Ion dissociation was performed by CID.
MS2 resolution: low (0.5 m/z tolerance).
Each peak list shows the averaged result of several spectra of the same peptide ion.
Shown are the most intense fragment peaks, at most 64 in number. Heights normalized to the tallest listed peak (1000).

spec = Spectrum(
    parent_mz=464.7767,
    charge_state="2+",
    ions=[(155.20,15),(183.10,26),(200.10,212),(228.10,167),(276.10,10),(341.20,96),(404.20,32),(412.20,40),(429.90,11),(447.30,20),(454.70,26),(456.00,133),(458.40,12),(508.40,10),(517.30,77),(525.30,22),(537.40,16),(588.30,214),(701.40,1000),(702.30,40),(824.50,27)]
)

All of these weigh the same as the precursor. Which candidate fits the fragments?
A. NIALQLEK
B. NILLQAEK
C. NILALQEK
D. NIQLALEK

Candidate C. Totals of matched b and y ions: 5 for A, 6 for B, 9 for C and 3 for D.

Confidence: 99%
Peak annotations: 276.10 is y2 | 404.20 is y3 | 517.30 is y4 | 588.30 is y5 | 701.40 is y6 | 228.10 is b2 | 341.20 is b3 | 412.20 is b4 | 525.30 is b5 | 200.10 is a2 | 456.00 is precursor-18^2 | 702.30 is y6+i